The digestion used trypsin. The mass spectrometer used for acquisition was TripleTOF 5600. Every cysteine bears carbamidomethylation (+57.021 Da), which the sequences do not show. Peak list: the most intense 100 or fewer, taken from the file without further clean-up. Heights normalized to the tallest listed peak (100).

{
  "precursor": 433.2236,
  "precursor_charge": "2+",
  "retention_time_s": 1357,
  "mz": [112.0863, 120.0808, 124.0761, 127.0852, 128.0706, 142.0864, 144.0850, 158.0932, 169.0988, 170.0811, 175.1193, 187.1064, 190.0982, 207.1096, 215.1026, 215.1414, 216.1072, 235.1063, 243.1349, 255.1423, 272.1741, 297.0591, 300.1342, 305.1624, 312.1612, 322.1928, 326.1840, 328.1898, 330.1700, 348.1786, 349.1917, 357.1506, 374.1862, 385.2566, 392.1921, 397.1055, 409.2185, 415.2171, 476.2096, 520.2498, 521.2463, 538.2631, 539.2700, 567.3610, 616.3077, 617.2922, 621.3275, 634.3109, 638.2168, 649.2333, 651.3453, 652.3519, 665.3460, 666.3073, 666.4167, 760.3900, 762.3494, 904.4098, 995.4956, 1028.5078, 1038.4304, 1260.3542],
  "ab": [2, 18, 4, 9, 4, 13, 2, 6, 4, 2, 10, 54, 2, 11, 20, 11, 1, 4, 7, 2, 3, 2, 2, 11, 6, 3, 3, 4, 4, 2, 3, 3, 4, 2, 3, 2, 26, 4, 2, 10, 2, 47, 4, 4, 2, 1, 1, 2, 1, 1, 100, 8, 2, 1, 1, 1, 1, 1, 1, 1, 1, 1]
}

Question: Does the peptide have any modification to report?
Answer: No reportable modification.

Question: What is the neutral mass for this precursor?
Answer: In daltons, 864.433, from (m/z − 1.00728) × 2.

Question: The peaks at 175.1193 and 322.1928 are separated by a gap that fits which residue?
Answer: The distance between the peaks is 147.0735, which fits the residue mass of phenylalanine (F), 147.0684.

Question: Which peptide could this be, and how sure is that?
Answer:
1) DVLESFR (99%)

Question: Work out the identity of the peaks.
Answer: 175.1193 -> y1, 322.1928 -> y2, 409.2185 -> y3, 538.2631 -> y4, 651.3453 -> y5, 215.1026 -> b2, 328.1898 -> b3, 158.0932 -> y1-NH3, 305.1624 -> y2-NH3, 392.1921 -> y3-NH3, 520.2498 -> y4-H2O, 521.2463 -> y4-NH3, 634.3109 -> y5-NH3, 187.1064 -> a2, 215.1414 -> internal-LE-CO, 235.1063 -> internal-SF, 243.1349 -> internal-LE, 112.0863 -> R-NH3 immonium, 120.0808 -> F immonium, 216.1072 -> b2 M+1, 539.2700 -> y4 M+1, 652.3519 -> y5 M+1

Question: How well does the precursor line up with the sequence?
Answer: Referenced to the computed m/z of 433.2243, the error is -1.7 ppm.

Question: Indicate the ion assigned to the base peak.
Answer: Ion: y5. m/z: 651.3453. Corresponds to the last 5 residues (LESFR), charge 1+.

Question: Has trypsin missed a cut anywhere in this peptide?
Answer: None.